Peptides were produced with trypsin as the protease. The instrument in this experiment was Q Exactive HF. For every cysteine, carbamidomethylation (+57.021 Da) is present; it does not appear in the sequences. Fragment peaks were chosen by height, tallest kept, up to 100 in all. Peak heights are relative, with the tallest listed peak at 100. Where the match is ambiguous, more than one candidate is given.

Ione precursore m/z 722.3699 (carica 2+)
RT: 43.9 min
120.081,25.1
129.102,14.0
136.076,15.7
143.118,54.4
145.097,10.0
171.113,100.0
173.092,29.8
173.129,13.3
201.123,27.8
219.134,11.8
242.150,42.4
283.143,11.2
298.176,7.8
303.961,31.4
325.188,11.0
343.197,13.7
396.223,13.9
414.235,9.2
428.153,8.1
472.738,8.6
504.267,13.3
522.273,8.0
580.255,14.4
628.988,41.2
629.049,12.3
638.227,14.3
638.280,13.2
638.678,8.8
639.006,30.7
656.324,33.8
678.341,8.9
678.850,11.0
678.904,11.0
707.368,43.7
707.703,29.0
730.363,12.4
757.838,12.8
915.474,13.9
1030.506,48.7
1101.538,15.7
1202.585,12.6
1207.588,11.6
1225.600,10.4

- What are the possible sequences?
  GLATAN[Deamidated]GKPEPTSIS 99%

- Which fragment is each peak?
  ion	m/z
a2	143.118
internal-AT-28	145.097
b2	171.113
internal-AT	173.092
y2-18	201.123
y2	219.134
b3	242.150
b4-18	325.188
b4	343.197
b5-18	396.223
b5	414.235
y5	504.267
y7	730.363
y9	915.474
y10	1030.506
y11	1101.538
y12	1202.585
b13-18	1207.588
b13	1225.600